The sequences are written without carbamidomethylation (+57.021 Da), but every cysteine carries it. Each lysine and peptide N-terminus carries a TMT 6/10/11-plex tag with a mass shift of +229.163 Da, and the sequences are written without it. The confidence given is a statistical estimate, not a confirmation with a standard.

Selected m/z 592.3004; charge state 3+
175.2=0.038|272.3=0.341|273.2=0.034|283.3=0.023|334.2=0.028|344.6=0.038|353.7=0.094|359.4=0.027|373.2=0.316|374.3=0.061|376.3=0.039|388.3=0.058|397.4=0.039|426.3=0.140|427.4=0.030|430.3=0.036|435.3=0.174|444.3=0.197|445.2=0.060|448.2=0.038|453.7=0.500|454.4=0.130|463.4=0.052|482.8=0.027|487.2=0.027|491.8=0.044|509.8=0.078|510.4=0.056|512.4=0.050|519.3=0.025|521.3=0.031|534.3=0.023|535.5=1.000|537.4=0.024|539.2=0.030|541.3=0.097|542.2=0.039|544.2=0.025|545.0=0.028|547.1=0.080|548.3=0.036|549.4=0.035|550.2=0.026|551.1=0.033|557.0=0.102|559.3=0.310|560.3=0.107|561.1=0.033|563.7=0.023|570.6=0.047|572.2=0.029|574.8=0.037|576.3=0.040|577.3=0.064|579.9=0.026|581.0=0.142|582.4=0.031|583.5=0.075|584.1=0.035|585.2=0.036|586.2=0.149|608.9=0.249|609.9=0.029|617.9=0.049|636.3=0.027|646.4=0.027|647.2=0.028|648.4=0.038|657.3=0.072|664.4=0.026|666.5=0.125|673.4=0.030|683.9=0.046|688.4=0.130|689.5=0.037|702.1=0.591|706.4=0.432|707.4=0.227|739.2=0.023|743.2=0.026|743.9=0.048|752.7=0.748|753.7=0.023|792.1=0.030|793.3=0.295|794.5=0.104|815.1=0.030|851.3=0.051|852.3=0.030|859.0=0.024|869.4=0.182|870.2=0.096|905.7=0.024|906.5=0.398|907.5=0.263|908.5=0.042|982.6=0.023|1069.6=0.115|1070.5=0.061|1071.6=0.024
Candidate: EAFSELYFDATPR
Chance of being right: 0.99
Chemical formula: C79[13C]4H120N17[15N]O25
Precursor error: +1.0 ppm
Cleavages seen: 11 of 12
Precursor neutral mass: 1773.879 Da
Order taken from the database: E1-A2
Ion assignments: 175.2 = y1 | 272.3 = y2 | 373.2 = y3 | 444.3 = y4 | 559.3 = y5 | 706.4 = y6 | 353.7 = y6(2+) | 869.4 = y7 | 435.3 = y7(2+) | 982.6 = y8 | 491.8 = y8(2+) | 673.4 = y11(2+) | 430.3 = b2 | 577.3 = b3 | 664.4 = b4 | 793.3 = b5 | 906.5 = b6 | 453.7 = b6(2+) | 1069.6 = b7 | 535.5 = b7(2+) | 608.9 = b8(2+) | 666.5 = b9(2+) | 702.1 = b10(2+) | 752.7 = b11(2+) | 541.3 = y5-18 | 688.4 = y6-18 | 646.4 = b4-18 | 426.3 = y7-18(2+) or y4-18 | 586.2 = prec-18(3+) | 374.3 = y3 13C | 445.2 = y4 13C | 542.2 = y5-18 13C | 560.3 = y5 13C | 689.5 = y6-18 13C | 707.4 = y6 13C | 794.5 = b5 13C | 870.2 = y7 13C | 907.5 = b6 13C | 1070.5 = b7 13C

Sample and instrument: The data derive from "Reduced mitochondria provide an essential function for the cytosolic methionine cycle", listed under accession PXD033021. The sample was taken from Paratrimastix pyriformis. Recorded for this sample: material: cells; tmt channels: differential centrifugation subcellular fractions (LOPIT). The digestion used trypsin. Acquisition: CID on Orbitrap Fusion. Fragment m/z values are accurate only to about 0.5.